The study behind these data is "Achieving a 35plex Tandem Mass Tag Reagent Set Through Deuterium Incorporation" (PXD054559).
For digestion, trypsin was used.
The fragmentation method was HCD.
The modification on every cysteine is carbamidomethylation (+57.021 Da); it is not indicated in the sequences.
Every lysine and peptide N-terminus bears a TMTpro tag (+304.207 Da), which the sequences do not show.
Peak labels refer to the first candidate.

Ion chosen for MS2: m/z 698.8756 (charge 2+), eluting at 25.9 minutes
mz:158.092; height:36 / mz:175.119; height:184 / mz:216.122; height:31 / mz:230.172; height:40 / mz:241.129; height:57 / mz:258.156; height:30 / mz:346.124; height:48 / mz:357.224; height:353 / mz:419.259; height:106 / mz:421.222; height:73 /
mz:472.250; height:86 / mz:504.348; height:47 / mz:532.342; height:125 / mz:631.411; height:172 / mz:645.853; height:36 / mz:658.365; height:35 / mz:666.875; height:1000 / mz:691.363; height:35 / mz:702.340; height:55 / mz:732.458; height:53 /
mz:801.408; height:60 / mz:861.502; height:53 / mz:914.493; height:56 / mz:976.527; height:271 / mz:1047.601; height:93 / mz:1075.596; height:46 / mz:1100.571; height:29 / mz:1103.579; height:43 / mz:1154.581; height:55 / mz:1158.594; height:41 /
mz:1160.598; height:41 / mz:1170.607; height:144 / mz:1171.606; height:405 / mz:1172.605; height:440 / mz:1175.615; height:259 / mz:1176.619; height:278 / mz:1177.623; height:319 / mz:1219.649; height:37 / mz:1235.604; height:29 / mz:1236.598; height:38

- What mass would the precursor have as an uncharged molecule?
  The expression (m/z − 1.00728) × 2 evaluates to 1395.737 Da.

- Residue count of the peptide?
  9 residues in total.

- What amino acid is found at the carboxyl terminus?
  Arginine, i.e. R.

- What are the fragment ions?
  158.092 → y1-NH3
175.119 → y1
258.156 → y2-CH4SO
346.124 → internal TED
357.224 → y3-CH4SO
419.259 → b1
421.222 → y3
472.250 → y4-CH4SO
504.348 → a2
532.342 → b2
631.411 → b3
666.875 → p-CH4SO++
702.340 → y6-CH4SO
732.458 → b4
801.408 → y7-CH4SO
861.502 → b5
914.493 → y8-CH4SO
976.527 → b6
1047.601 → a7
1075.596 → b7

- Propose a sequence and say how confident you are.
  {"NLVTEDVM[Oxidation]R": "99%"}

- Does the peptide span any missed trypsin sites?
  There are none.